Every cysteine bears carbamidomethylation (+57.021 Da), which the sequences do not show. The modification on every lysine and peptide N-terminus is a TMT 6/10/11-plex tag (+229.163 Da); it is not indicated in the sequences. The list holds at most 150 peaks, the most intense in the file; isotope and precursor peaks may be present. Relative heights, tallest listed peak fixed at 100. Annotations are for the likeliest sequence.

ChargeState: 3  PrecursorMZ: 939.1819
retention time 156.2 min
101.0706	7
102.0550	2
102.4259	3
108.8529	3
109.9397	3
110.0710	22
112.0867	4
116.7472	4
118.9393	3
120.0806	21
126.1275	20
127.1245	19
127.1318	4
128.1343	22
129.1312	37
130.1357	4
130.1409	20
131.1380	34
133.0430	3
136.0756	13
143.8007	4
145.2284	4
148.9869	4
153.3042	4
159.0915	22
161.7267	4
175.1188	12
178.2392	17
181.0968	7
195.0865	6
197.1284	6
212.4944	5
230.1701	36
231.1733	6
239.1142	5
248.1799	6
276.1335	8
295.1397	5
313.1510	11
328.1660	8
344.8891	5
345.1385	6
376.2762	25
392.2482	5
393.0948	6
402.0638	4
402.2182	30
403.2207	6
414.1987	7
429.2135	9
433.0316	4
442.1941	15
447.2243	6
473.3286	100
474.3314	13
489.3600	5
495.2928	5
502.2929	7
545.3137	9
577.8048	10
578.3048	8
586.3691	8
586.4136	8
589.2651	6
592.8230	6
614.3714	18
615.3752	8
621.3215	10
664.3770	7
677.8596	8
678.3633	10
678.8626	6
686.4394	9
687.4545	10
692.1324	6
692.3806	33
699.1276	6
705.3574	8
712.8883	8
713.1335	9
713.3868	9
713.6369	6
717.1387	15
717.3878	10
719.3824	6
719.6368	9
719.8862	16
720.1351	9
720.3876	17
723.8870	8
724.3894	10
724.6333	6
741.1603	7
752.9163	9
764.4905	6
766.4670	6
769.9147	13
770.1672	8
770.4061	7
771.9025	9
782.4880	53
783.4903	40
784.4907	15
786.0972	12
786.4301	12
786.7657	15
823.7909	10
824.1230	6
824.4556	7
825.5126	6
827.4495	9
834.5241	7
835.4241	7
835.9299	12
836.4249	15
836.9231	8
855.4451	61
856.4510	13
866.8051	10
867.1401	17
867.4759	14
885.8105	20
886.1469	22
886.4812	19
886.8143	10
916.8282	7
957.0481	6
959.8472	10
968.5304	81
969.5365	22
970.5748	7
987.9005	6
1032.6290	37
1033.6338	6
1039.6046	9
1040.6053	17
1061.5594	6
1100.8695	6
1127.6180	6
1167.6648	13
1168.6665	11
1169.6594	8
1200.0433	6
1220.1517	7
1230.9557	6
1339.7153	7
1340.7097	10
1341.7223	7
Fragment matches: 101.0706 imm. Q; 102.0550 imm. E; 120.0806 imm. F; 126.1275 reporter ion; 127.1245 reporter ion; 127.1318 reporter ion; 128.1343 reporter ion; 129.1312 reporter ion; 130.1357 reporter ion; 130.1409 reporter ion; 131.1380 reporter ion; 136.0756 imm. Y; 230.1701 cleaved tag; 231.1733 cleaved tag 13C; 295.1397 internal PSQ-H2O; 313.1510 internal PSQ; 345.1385 internal SQE; 376.2762 y1; 442.1941 internal PSQE; 447.2243 internal PTFT; 473.3286 y2; 474.3314 y2 13C; 545.3137 b3; 586.4136 y3; 589.2651 internal PSQEF; 687.4545 y4; 692.3806 b4; 827.4495 a5; 834.5241 y5; 855.4451 b5; 856.4510 b5 13C; 968.5304 b6; 969.5365 b6 13C; 1032.6290 y7; 1033.6338 y7 13C
Assignment: SVEFYLPSQEFQVPTFTIPK 0.99
Elemental formula: C129[13C]8H205N25[15N]2O36 | Bond coverage: 10 of 19 | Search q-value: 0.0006 | Measured neutral mass: 2814.524 Da | Order taken from the database: S1-E3, P7-V13, P14-T15

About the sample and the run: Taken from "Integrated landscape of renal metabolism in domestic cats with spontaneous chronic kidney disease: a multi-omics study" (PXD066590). Source species: Felis catus. Experimental condition: material: kidney medulla. The proteins underwent trypsin digestion. Mass spectrometer: Orbitrap Fusion Lumos.